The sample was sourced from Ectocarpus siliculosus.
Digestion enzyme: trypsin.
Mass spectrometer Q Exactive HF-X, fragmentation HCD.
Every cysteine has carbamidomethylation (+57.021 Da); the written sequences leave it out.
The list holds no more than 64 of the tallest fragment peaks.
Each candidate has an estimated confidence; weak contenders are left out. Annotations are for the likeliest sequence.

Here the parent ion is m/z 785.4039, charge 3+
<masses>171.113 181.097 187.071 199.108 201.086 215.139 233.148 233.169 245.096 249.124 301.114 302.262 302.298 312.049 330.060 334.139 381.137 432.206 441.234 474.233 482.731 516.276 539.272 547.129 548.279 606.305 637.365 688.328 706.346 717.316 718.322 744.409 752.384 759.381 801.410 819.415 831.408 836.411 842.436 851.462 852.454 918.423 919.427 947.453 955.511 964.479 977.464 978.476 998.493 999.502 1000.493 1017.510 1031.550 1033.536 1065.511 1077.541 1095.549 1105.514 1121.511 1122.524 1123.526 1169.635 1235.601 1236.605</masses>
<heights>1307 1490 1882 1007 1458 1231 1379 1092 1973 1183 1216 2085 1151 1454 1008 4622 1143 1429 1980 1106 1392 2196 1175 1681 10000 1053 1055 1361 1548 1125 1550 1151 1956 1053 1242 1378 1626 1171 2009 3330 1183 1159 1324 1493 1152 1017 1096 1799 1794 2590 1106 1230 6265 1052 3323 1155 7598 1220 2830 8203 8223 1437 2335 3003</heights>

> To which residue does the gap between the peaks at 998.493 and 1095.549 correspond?
The two peaks differ by 97.056; this matches proline (P), residue mass 97.053.

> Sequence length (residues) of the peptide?
Length: 21 residues.

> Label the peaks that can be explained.
- 171.113: b2
- 215.139: y2-H2O
- 233.148: y2
- 441.234: internal-PTLE
- 474.233: b5-H2O
- 516.276: y9-CH4SO(2+)
- 539.272: y9-H2O(2+)
- 548.279: y9(2+)
- 637.365: y5
- 688.328: b7-H2O
- 706.346: b7
- 752.384: y6
- 759.381: y13-H2O(2+)
- 801.410: b8-H2O
- 819.415: b8
- 851.462: y7
- 998.493: y8
- 999.502: b10-H2O
- 1017.510: b10
- 1031.550: y9-CH4SO
- 1077.541: y9-H2O
- 1095.549: y9

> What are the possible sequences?
IGSFSVDLPTLEPM(+15.99)VDRTFTL 99%

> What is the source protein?
Uncharacterized protein (Esi_0099_0098, D8LUC9), residues 150 to 170.